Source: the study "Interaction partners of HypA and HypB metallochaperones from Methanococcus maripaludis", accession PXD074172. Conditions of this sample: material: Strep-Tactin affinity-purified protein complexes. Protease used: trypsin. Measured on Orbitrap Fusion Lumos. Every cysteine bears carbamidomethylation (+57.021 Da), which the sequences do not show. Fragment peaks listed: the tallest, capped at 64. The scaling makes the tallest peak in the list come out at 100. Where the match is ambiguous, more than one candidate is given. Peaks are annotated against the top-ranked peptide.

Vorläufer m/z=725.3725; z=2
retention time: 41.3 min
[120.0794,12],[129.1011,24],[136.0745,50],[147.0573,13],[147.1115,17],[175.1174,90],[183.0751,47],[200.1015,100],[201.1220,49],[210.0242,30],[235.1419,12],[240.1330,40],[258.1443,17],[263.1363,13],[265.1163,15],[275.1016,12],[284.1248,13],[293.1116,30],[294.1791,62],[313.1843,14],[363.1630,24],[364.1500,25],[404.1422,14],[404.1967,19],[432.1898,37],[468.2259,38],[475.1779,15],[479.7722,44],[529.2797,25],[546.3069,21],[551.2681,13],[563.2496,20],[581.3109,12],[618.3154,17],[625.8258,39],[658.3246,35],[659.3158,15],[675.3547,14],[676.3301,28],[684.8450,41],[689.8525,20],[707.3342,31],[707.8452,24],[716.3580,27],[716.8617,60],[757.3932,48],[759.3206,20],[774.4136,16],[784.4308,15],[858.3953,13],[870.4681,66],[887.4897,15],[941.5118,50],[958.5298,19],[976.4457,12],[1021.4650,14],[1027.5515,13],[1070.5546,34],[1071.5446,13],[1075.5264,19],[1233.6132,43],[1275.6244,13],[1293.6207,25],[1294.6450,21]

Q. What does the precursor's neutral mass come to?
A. Neutral mass = 2 × (m/z − 1.00728) = 1448.730 Da.

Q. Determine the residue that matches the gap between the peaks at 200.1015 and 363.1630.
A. The residue matching the gap of 163.0615 is tyrosine (Y), residue mass 163.0633.

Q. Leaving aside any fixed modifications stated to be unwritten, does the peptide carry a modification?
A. Negative.

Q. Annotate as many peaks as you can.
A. 175.1174 is y1 | 546.3069 is y4 | 675.3547 is y5 | 774.4136 is y6 | 887.4897 is y7 | 958.5298 is y8 | 479.7722 is y8²⁺ | 625.8258 is y10²⁺ | 689.8525 is y11²⁺ | 200.1015 is b2 | 363.1630 is b3 | 563.2496 is b5 | 676.3301 is b6 | 1275.6244 is b11 | 529.2797 is y4-NH3 | 870.4681 is y7-NH3 | 941.5118 is y8-NH3 | 1070.5546 is y9-NH3 | 1233.6132 is y10-NH3 | 183.0751 is b2-NH3 | 475.1779 is b4-NH3 | 658.3246 is b6-H2O | 757.3932 is b7-H2O | 716.3580 is p-H2O²⁺ | 716.8617 is p-NH3²⁺ | 265.1163 is internal YE-CO | 275.1016 is internal YE-H2O | 293.1116 is internal YE | 364.1500 is internal YEA | 136.0745 is imm(Y)

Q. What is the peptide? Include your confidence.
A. AQYEALVETNRR
Probability: 99%

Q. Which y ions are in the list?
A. y1, y4, y5, y6, y7, y8, y10 and y11.

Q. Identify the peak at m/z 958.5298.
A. That peak, m/z 958.5298, is y8: the last 8 residues (ALVETNRR), charge 1+.

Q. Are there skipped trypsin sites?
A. 1, on the C-terminal side of R11.